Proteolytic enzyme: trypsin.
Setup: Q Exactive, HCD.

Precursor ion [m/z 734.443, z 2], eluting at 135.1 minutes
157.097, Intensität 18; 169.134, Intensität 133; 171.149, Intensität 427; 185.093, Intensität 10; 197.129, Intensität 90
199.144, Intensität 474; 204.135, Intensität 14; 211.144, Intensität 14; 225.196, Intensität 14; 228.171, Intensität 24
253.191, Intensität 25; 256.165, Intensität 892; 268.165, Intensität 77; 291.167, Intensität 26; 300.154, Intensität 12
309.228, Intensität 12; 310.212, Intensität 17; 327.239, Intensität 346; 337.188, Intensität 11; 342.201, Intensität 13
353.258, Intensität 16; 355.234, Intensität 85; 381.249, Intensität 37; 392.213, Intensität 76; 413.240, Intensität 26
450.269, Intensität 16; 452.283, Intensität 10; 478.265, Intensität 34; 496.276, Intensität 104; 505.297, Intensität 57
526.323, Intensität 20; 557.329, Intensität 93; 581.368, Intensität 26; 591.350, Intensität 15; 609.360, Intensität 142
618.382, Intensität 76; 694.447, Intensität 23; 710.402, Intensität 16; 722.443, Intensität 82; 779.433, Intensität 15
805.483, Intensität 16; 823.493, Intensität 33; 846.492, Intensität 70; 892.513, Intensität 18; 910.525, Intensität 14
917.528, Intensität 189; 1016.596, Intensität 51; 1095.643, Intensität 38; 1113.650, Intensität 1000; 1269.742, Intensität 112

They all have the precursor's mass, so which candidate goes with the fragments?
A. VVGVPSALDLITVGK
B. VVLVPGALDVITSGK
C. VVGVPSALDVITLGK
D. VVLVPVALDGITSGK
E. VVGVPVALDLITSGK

The answer is E, VVGVPVALDLITSGK. Compare the matched b and y ions: 9 for A, 6 for B, 9 for C, 6 for D and 15 for E.

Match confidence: 99%
Peak labels: 157.10: VG internal; 169.13: VP-CO internal; 171.15: a2; 197.13: VP internal; 199.14: b2; 204.14: y2; 228.17: a3; 256.17: b3; 268.17: PVA internal; 291.17: y3; 300.15: ALD internal; 327.24: a4; 342.20: LDL internal; 355.23: b4; 381.25: PVAL internal; 392.21: y4; 413.24: ALDL internal; 452.28: b5; 496.28: PVALD internal; 505.30: y5; 557.33: y11 2+; 609.36: PVALDL internal; 618.38: y6; 846.49: y8; 917.53: y9; 1016.60: y10; 1095.64: y11-H2O; 1113.65: y11; 1269.74: y13